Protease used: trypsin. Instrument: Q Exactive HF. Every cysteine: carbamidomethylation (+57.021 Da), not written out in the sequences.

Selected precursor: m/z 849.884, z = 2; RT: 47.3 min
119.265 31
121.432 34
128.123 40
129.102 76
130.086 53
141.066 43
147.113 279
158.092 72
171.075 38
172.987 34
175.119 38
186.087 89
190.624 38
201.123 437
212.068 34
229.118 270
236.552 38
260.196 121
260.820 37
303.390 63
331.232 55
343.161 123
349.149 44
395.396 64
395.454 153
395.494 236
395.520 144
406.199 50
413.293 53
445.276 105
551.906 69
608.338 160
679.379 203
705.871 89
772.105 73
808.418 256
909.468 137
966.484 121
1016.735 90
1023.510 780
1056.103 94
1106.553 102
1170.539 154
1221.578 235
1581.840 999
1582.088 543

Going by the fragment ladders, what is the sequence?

Precursor: m/z 849.884; charge: 2+; neutral mass: 1697.753 Da.

The y series is read from the C-terminus and starts from water plus a proton (19.018):
y1 147.113: +128.095 = K
y2 260.196: +113.083 = L/I
y3 331.232: +71.036 = A
y4 445.276: +114.044 = N
y5 608.338: +163.062 = Y
y6 679.379: +71.041 = A
y7 808.418: +129.039 = E
y8 909.468: +101.050 = T
y9 966.484: +57.016 = G
y10 1023.510: +57.026 = G
y11 1170.539: +147.029 = M(+15.99)
End of the y ladder to MH+: 528.22 = unidentified residues

b series (read from the N-terminus; start 1.007, a proton):
b2 229.118: +228.111 = a mass that would fit D + L/I, or E + V, or M + P
b3 343.161: +114.043 = N

Given the precursor mass, the b ion at 343.161 and the y ion at 1170.539 break bonds that are 186.07 apart: a mass that would fit W, or A + D, or E + G

Sequence with mass gaps: {228.111}N{186.07}M[+15.9949]GGTEAYNALK. Leu and Ile weigh the same, so both are written L.

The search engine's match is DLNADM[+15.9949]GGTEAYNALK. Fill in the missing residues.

228.111 = DL (calculated 228.111)
186.07 = AD (calculated 186.064)
Its calculated mass is 1697.757 Da, and the precursor gives 1697.753.

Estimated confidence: firm
Assignments: {"y1-H2O": 129.10, "y1-NH3": 130.09, "y1": 147.11, "internal NA-CO": 158.09, "internal NA": 186.09, "a2": 201.12, "b2": 229.12, "y2": 260.20, "y3": 331.23, "b3": 343.16, "internal AYN": 349.15, "y4": 445.28, "y5": 608.34, "y6": 679.38, "y7": 808.42, "y8": 909.47, "y9": 966.48, "y10": 1023.51, "y11": 1170.54, "y12-CH4SO": 1221.58}